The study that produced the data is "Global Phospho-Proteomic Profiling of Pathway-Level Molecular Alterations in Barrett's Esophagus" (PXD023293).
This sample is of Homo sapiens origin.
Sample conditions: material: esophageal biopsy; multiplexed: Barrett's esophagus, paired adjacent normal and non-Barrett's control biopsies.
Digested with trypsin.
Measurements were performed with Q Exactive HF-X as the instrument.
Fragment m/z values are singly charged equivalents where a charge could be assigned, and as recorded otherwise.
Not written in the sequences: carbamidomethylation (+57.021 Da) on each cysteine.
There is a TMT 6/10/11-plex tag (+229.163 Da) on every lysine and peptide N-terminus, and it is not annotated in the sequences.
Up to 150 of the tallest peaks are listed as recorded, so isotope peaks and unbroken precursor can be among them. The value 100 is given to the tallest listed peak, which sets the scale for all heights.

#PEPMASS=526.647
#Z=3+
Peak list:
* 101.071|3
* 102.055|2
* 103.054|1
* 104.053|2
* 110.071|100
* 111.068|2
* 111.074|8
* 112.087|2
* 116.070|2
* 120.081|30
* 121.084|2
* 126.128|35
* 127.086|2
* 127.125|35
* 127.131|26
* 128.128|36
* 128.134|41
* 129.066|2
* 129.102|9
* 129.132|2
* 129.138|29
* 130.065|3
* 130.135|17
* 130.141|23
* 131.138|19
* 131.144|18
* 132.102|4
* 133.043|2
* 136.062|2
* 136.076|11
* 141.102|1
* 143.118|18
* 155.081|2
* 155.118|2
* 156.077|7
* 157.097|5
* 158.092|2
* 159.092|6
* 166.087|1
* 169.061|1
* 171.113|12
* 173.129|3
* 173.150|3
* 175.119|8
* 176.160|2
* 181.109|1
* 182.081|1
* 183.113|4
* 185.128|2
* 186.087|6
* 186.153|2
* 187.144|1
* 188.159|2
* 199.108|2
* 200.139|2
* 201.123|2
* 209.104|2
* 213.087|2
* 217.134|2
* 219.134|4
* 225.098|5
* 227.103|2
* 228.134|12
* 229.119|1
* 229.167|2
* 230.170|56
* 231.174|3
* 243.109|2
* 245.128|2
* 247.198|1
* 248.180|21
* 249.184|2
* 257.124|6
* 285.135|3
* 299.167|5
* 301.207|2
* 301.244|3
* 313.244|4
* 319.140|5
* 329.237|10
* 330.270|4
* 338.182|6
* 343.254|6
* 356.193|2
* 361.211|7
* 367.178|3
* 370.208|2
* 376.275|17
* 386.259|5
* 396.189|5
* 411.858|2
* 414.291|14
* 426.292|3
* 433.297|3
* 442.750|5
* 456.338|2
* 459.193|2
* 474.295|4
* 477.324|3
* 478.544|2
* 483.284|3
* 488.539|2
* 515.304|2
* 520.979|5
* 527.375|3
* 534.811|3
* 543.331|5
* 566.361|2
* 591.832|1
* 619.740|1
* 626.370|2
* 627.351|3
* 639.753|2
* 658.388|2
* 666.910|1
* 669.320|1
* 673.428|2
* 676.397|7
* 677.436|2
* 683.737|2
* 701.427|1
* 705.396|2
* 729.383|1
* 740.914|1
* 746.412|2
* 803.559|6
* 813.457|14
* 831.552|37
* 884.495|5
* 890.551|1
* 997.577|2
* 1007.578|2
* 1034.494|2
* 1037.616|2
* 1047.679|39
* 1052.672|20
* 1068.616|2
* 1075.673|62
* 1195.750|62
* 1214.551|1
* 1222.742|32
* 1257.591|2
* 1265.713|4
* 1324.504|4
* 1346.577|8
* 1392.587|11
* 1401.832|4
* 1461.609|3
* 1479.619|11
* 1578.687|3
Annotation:
  132.102 y1 +L
  219.134 y2 +S
  356.193 y3 +H
  361.211 b1 +M
  474.295 b2 +I
  831.552 b3 +K
  1075.673 b5 +PF
  1222.742 b6 +F
  201.123 y2-H2O
  338.182 y3-H2O
  803.559 a3
  1047.679 a5
  104.053 imm(M)
  110.071 imm(H)
  120.081 imm(F)
  230.170 tag ion
  126.128 reporter
  127.125 reporter
  127.131 reporter
  128.128 reporter
  128.134 reporter
  129.132 reporter
  129.138 reporter
  130.135 reporter
  130.141 reporter
  131.138 reporter
  131.144 reporter
  111.074 imm(H) iso1
  121.084 imm(F) iso1
  231.174 tag ion iso1
Possible identities:
* MIKPFFHSL 99%
Monoisotopic mass: 1576.9205 Da; Explained intensity: 56%; Bond coverage: 7 of 8; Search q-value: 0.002; Protein's organism: Homo sapiens; Termini: one end was not made by the enzyme; Order taken from the database: P4-F5